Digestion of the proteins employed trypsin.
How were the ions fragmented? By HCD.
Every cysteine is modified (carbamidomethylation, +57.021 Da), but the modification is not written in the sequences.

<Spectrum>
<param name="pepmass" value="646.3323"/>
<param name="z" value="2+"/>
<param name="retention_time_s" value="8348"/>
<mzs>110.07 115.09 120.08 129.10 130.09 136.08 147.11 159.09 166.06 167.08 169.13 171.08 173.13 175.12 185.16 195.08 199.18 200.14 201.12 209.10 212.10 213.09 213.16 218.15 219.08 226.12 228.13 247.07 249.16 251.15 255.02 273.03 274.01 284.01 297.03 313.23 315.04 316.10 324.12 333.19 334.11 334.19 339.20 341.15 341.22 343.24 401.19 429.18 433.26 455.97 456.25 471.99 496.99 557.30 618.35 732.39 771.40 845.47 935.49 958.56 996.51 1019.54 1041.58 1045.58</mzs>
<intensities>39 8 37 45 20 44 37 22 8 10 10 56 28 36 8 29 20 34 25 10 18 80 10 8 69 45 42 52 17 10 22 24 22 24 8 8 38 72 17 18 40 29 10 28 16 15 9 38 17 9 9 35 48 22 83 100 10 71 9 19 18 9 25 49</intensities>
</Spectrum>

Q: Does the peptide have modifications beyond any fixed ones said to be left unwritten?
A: The answer is no.

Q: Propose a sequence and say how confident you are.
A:
1. DMSLINPSSSLK - 99%

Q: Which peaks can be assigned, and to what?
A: {"y1+": 147.11, "y6+": 618.35, "y7+": 732.39, "y8+": 845.47, "y9+": 958.56, "y10+": 1045.58, "b2+": 247.07, "b3+": 334.11, "y1-H2O+": 129.10, "y1-NH3+": 130.09, "b3-H2O+": 316.10, "b4-H2O+": 429.18, "a2+": 219.08, "internal LIN": 341.22}

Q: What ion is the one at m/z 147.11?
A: At m/z 147.11: y1+, corresponding to the last residue (K), charge 1+.

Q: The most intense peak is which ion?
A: m/z 732.39 is due to y7+, that is, the last 7 residues (NPSSSLK), charge 1+.

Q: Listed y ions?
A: y1, y6, y7, y8, y9 and y10.

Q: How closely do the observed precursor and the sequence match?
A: Expected m/z 646.3318; deviation +0.8 ppm.